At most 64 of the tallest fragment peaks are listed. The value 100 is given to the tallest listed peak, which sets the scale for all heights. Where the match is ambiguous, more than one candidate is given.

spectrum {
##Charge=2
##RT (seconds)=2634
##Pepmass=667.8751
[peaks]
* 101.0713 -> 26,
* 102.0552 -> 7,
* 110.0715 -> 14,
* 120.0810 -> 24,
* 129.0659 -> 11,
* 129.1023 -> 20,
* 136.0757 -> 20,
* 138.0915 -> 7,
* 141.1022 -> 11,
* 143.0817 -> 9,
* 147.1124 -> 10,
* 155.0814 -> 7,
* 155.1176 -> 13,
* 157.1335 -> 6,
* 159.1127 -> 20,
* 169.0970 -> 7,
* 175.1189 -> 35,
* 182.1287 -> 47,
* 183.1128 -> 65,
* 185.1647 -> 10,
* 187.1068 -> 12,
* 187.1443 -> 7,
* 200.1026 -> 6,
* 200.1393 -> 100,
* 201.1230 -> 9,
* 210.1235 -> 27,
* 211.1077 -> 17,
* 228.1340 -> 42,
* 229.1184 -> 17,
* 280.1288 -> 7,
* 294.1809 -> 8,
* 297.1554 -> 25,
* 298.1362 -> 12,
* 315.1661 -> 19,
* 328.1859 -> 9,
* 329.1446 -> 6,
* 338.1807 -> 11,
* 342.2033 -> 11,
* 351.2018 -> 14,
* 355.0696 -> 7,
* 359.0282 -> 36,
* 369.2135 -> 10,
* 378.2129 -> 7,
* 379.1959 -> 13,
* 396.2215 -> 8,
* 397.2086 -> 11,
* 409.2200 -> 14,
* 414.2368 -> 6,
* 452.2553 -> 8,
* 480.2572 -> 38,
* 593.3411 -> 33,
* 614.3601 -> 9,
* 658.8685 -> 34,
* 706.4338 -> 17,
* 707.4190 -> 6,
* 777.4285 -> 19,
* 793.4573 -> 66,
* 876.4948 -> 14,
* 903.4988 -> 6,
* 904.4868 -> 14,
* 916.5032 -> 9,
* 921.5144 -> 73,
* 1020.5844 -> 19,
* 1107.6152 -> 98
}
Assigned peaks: {"101.0713": "a1", "136.0757": "Imm-Y", "143.0817": "int(AA)", "159.1127": "int(VS-CO)", "169.0970": "int(VS-H2O)", "175.1189": "y1", "183.1128": "int(SL-H2O)", "187.1068": "int(VS)", "200.1393": "a2", "201.1230": "int(SL)", "210.1235": "b2-H2O", "211.1077": "b2-NH3", "228.1340": "b2", "297.1554": "b3-H2O", "298.1362": "b3-NH3", "315.1661": "b3", "338.1807": "y2", "396.2215": "b4-H2O", "397.2086": "b4-NH3", "409.2200": "y3", "414.2368": "b4", "452.2553": "y8-H2O++", "480.2572": "y4", "593.3411": "y5", "658.8685": "p-H2O++", "793.4573": "y7", "903.4988": "y8-H2O", "904.4868": "y8-NH3", "921.5144": "y8", "1020.5844": "y9", "1107.6152": "y10"}
Proposed peptides:
#1 QVSVQSLIAAYR | very strong, 99%
Mass error: +0.2 ppm
Matched intensity: 68%
Bonds covered: 9 of 11
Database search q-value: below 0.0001
Order not shown by the fragments: Q1-V2, S6-L7

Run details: The digestion used trypsin. The instrument in this experiment was Q Exactive.